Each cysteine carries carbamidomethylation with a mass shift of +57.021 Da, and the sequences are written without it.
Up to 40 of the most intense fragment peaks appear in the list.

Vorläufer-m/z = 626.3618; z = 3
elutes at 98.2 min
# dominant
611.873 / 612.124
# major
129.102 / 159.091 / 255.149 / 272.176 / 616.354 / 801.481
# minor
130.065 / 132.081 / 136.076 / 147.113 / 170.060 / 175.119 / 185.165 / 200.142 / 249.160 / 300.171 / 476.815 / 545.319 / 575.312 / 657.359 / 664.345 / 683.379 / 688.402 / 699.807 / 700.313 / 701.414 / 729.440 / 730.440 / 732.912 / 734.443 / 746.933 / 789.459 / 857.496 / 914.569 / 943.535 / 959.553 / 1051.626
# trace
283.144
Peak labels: y1 175.119 | y5 575.312 | y6 688.402 | y7 801.481 | y8 914.569 | y9 1051.626 | y12++ 683.379 | y13++ 732.912 | y14++ 789.459 | b2 300.171 | a2 272.176 | imm W 159.091
ID: WLLVGEQHLLLSELAR
Certainty: confident, 99%
Modifications: none
Precursor error: +3.5 ppm
Cleavages seen: 9 of 15
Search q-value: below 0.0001
Source protein: Polyketide/non-ribosomal peptide synthetase (MXAN_2798, Q1D8K8)
Observed mass: 1876.064 Da
Stretches of unproven order: W1-L2, G5-Q7, S12-A15
Further peaks fit a co-eluting peptide: GADCVNPAMTGALAALWR [z=3] - y4 545.319 | y5 616.354 | y6 729.440 | y8 857.496

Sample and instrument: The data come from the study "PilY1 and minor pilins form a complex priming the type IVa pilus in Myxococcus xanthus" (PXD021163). The sample material stems from Myxococcus xanthus DK 1622. Sample details: strain: DK1622 derivative. Protein cleavage by trypsin. The peptides were measured on Q Exactive.